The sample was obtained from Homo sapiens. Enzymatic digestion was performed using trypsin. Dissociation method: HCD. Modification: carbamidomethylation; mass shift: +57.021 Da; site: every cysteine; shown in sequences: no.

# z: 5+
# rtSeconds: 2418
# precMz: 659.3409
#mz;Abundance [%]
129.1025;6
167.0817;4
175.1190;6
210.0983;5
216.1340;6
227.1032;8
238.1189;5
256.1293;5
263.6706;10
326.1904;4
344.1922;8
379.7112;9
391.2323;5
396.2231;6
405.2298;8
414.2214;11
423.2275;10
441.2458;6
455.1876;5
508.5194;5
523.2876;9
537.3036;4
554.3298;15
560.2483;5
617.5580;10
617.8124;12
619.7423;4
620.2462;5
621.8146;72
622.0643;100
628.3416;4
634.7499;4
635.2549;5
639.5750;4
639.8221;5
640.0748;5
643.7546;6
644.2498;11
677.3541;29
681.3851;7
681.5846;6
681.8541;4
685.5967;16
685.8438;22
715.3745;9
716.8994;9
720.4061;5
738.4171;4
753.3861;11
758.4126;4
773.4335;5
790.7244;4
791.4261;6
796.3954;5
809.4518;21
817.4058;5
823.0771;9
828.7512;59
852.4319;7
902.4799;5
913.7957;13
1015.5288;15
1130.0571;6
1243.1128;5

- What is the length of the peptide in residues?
  It has 29 residues.

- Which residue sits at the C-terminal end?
  Arginine [R].

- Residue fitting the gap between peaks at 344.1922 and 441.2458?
  The distance between the peaks is 97.0536, which fits the residue mass of proline (P), 97.0528.

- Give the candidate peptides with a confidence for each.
  SKQPLPSAPENNPEEELASKQKNEESKKR 0.99

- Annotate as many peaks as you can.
  y1 = 175.1190 | b2 = 216.1340 | int(PE) = 227.1032 | int(PSA-H2O) = 238.1189 | int(PSA) = 256.1293 | b6²⁺ = 326.1904 | b3 = 344.1922 | y6-H2O²⁺ = 379.7112 | b8-H2O²⁺ = 396.2231 | b8²⁺ = 405.2298 | b4 = 441.2458 | int(PENN) = 455.1876 | b5-NH3 = 537.3036 | b5 = 554.3298 | y17³⁺ = 677.3541 | y11²⁺ = 681.3851 | y18³⁺ = 715.3745 | y12²⁺ = 716.8994 | b7-H2O = 720.4061 | b7 = 738.4171 | y19³⁺ = 753.3861 | y6-H2O = 758.4126 | y13²⁺ = 773.4335 | y20³⁺ = 796.3954 | b8 = 809.4518 | y21³⁺ = 828.7512 | y22³⁺ = 852.4319 | y15²⁺ = 902.4799 | y24³⁺ = 913.7957 | y17²⁺ = 1015.5288

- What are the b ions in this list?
  b2, b3, b4, b5, b6, b7 and b8.